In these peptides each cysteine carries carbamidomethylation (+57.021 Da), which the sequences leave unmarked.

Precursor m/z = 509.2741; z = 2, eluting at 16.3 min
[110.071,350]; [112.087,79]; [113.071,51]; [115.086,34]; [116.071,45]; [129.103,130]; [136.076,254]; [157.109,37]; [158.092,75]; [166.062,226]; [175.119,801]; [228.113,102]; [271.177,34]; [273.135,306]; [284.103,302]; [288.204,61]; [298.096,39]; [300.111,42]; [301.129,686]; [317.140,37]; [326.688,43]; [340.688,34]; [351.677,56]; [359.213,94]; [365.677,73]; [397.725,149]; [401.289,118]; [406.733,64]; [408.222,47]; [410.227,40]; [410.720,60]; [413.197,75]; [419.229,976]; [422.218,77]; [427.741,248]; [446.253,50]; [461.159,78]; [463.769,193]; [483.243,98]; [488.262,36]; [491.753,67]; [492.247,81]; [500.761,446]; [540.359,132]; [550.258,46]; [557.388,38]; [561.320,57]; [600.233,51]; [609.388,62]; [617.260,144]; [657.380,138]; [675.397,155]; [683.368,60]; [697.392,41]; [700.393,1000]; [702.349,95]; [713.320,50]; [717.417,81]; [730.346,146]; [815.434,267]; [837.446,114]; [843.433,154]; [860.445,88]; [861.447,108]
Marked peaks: 175.119 -> y1 | 288.204 -> y2 | 401.289 -> y3 | 557.388 -> y4 | 717.417 -> y5 | 359.213 -> y5^2 | 427.741 -> y6^2 | 301.129 -> b2 | 461.159 -> b3 | 617.260 -> b4 | 730.346 -> b5 | 365.677 -> b5^2 | 843.433 -> b6 | 422.218 -> b6^2 | 157.109 -> y1-18 | 158.092 -> y1-17 | 271.177 -> y2-17 | 540.359 -> y4-17 | 700.393 -> y5-17 | 837.446 -> y6-17 | 419.229 -> y6-17^2 | 600.233 -> b4-17 | 713.320 -> b5-17 | 273.135 -> a2 | 702.349 -> a5 | 815.434 -> a6 | 500.761 -> parent-17^2 | 298.096 -> internal-HC | 317.140 -> internal-CR | 110.071 -> immonium H | 112.087 -> immonium R-17 | 136.076 -> immonium Y
Best match: YHCRLIR 0.99
Mods: only the fixed ones | Calculated mass: 1016.5338 Da | Error: -0.2 ppm | Explained intensity: 72% | Backbone bonds with an ion: 6 of 6 | Precursor neutral mass: 1016.534 Da | Stretches of unproven order: none

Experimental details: Sample conditions: run type: standard. Note that fragmentation was by HCD. The peptides are synthetic standards.